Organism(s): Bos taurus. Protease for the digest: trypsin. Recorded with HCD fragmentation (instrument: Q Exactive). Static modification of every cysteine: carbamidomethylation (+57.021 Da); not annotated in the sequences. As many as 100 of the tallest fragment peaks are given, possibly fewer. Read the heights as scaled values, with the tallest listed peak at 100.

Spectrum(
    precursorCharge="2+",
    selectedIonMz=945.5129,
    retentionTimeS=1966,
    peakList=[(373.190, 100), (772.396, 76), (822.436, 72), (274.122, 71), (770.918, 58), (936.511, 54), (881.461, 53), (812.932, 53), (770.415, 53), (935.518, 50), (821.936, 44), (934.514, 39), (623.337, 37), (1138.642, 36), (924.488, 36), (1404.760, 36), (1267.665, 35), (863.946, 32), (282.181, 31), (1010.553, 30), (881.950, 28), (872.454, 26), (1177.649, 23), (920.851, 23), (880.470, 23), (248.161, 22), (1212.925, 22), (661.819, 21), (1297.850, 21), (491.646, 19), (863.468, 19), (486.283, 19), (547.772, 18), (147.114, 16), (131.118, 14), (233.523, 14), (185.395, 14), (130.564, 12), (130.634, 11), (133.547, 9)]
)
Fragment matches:
147.11  y1
248.16  y2
1010.55  y9
1138.64  y10
1267.67  y11
1404.76  y12
274.12  b2
373.19  b3
486.28  b4
623.34  b5
880.47  b7
1177.65  b10
772.40  b13^2+
821.94  b14^2+
872.45  b15^2+
812.93  b14-H2O^2+
863.47  b15-H2O^2+
863.95  b15-NH3^2+
936.51  parent-H2O^2+
822.44  b14^2+ isotope
Peptide matches:
1. LCVLHEKTPVSEKVTK plus a sodium ion in place of a proton (+21.982 Da), site not determined [highly likely, 90%]
Source protein: Albumin (ALB, P02769)
Protein's organism: Bos taurus